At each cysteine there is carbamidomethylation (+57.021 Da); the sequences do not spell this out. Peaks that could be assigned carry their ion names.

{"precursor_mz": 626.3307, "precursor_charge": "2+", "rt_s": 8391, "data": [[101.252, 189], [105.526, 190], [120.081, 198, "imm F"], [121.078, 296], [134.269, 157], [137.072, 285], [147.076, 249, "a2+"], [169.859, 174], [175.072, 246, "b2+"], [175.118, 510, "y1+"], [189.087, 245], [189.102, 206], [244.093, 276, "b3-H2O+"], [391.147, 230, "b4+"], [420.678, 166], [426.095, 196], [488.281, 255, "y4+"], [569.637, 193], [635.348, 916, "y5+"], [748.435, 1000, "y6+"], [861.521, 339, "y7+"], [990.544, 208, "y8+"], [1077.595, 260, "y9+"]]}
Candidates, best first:
1. SSSELIFVVDR (99%)
Mods: none | Precursor mass error: -3.0 ppm | Share of listed intensity explained: 67% | Backbone bonds with an ion: 7 of 10 | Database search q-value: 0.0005 | From protein: VWFA domain-containing protein (LOC112285653, A0A2K1K686) | Position in protein: 276-286 | Protein's organism: Physcomitrium patens | Neutral mass: 1250.647 Da | Termini: one end was not made by the enzyme | Stretches of unproven order: V8-D10

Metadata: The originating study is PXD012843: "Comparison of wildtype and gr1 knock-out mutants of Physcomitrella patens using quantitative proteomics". The sample was obtained from Physcomitrium patens. Sample details: material: protonema; treatment: low light; mixed genotypes: wild type background (plastid roGFP2 sensor line) and gr1 knockout. The protease used was trypsin. Mass spectrometer Q Exactive, fragmentation HCD.